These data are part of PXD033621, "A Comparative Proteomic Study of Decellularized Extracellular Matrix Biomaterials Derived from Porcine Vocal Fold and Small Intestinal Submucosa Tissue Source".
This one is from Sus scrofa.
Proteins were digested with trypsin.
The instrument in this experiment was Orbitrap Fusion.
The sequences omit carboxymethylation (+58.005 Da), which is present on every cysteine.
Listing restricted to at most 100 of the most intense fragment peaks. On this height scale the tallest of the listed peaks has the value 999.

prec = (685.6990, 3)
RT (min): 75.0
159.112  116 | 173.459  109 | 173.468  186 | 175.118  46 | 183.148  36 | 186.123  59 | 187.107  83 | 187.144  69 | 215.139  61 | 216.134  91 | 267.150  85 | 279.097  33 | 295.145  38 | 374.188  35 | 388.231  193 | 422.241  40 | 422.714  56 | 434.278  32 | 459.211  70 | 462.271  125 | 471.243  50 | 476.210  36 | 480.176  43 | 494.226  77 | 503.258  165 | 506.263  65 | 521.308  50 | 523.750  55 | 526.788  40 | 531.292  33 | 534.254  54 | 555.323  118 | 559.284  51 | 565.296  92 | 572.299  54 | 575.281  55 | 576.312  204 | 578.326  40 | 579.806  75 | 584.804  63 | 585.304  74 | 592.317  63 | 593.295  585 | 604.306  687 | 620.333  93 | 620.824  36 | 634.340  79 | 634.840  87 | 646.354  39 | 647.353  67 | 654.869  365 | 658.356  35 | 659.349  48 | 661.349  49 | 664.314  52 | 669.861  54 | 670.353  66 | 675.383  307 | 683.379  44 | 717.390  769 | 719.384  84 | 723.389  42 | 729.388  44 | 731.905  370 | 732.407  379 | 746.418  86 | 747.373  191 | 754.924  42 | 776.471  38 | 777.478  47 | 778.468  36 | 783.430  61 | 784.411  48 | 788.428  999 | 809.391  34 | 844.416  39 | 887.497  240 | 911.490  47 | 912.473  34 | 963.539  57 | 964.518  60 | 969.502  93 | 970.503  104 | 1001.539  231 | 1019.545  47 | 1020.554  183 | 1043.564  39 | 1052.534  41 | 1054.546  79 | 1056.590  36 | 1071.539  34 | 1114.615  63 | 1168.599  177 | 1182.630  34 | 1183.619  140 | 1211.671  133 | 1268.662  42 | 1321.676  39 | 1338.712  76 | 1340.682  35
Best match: SKYDVPGPPLNVAITDVNR (0.99)
PTMs: none; Molecular formula: C91H147N25O29; Bonds covered: 15 of 18; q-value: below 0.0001; Observed mass: 2054.075 Da; Residues whose order the peaks leave open: S1-K2, Y3-D4, V17-N18
Labelled peaks: 175.118 = y1, 187.144 = internal-IT-CO, 215.139 = internal-IT, 216.134 = b2, 279.097 = internal-YD, 374.188 = b7++, 388.231 = y3, 422.241 = internal-PPLN, 422.714 = b8++, 462.271 = internal-PGPPL, 471.243 = b9++, 476.210 = b4-H2O, 494.226 = b4, 503.258 = y4, 506.263 = internal-KYDV, 521.308 = internal-PPLNV, 565.296 = a5, 575.281 = b5-H2O, 576.312 = internal-PGPPLN, 584.804 = b11++, 585.304 = b11++ iso1, 593.295 = b5, 604.306 = y5, 634.340 = b12++, 634.840 = b12++ iso1, 646.354 = y12-NH3++, 654.869 = y12++, 661.349 = b13-NH3++, 669.861 = b13++, 683.379 = y13++, 717.390 = y6, 723.389 = y14-NH3++, 731.905 = y14++, 732.407 = y14++ iso1, 747.373 = b7, 788.428 = y7, 844.416 = b8, 887.497 = y8, 911.490 = y17-H2O++, 1001.539 = y9, 1114.615 = y10, 1168.599 = b11, 1211.671 = y11, 1321.676 = b13-NH3, 1338.712 = b13